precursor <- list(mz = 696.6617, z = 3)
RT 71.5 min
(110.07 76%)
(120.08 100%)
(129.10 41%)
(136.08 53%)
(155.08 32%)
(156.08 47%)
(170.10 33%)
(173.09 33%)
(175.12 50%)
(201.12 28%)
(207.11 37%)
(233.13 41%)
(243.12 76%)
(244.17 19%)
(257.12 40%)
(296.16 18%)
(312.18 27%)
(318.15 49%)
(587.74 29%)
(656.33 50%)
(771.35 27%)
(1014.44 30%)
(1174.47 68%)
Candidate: (pyro)-QALLSFTAVC(cam)QDDGTWHR - highly likely
Chemical formula: C91H134N26O29S
Monoisotopic mass: 2086.9531 Da
Cleavages seen: 7 of 17
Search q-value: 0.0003
Protein: Complement C1r subcomponent (C1R, F6Z5L1)
Taxon: Equus caballus
Measured neutral mass: 2086.963 Da
Residues the ladder does not order: Q1-L3, L4-V9, Q11-D12, G14-W16
Marked peaks:
175.12  y1
312.18  y2
656.33  y5
771.35  y6
1014.44  y8
1174.47  y9
587.74  y9^2
296.16  b3
155.08  a2
173.09  internal-TA
201.12  internal-LS
110.07  imm(H)
120.08  imm(F)

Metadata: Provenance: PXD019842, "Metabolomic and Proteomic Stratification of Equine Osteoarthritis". Sample origin: Equus caballus. Conditions of this sample: material: synovial fluid; extract: ProteoMiner depleted. Protease used: trypsin. The spectra were recorded on Q Exactive.